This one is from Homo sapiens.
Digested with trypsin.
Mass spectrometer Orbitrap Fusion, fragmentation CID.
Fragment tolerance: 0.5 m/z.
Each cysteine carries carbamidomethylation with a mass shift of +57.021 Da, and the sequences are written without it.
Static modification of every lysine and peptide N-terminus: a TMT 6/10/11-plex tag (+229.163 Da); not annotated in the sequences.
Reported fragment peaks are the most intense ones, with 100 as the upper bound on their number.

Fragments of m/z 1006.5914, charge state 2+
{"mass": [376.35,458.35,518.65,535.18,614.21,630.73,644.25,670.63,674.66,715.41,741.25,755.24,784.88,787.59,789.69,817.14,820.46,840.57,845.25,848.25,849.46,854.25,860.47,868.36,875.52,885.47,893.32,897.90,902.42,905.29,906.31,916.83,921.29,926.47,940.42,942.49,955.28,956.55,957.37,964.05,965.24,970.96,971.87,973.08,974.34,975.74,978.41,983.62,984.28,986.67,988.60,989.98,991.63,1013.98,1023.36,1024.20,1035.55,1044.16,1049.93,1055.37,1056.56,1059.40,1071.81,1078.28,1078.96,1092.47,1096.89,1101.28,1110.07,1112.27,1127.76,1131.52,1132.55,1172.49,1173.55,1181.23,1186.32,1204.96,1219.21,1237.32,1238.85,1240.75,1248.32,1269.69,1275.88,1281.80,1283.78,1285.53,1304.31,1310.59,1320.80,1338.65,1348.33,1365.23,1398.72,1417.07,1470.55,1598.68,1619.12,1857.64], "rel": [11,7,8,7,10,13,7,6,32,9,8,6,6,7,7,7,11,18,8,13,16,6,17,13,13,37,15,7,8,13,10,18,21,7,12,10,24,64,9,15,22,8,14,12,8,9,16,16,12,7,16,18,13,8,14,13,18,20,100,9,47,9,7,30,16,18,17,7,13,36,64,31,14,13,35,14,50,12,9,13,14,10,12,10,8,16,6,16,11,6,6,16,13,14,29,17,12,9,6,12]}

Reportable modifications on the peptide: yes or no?
None.

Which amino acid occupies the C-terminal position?
Lysine (K).

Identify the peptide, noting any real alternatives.
1) SIALLLTDAPNPNSK 0.99

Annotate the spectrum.
376.35 y1 | 614.21 b4 | 674.66 y4 | 840.57 b6 | 885.47 y6 | 956.55 y7 | 957.37 y7 iso1 | 1056.56 b8 | 1127.76 b9 | 1172.49 y9 | 1285.53 y10 | 1320.80 b11-H2O | 1338.65 b11 | 1398.72 y11

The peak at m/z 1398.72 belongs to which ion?
The peak at m/z 1398.72 belongs to y11, i.e. the last 11 residues (LLTDAPNPNSK), charge 1+.